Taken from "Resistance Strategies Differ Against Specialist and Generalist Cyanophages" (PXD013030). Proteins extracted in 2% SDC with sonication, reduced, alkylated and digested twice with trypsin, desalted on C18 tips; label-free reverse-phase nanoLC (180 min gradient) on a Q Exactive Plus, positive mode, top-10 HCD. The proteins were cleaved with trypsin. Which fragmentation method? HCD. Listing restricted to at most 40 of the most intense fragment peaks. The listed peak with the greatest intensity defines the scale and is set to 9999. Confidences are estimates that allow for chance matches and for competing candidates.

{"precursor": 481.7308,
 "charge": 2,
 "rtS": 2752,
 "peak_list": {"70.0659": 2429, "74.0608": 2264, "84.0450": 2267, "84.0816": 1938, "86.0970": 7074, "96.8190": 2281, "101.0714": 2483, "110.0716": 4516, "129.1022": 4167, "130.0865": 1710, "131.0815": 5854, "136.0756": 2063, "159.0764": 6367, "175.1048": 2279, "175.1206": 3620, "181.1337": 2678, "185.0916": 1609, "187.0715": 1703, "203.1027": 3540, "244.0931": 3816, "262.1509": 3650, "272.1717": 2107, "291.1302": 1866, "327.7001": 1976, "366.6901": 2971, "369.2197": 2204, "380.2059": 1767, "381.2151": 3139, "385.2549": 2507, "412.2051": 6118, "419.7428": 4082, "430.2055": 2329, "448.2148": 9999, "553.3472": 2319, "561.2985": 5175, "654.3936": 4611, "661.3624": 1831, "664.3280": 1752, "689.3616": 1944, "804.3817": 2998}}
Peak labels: y1 +R = 175.1206 | y2 +S = 262.1509 | y4 +GE = 448.2148 | y5 +I = 561.2985 | y6 +Q = 689.3616 | y7 +D = 804.3817 | b2 +SA = 159.0764 | y4-H2O = 430.2055 | a2 = 131.0815 | Imm-E-H2O = 84.0450 | Imm-L/I = 86.0970 | Imm-Q = 101.0714
Proposed peptides:
- SADQIGESR: 0.99
Mods: none; Chemical formula: C37H63N13O17; Measured neutral mass: 961.447 Da; Termini: one end was not made by the enzyme; Stretches of unproven order: S1-A2, G6-E7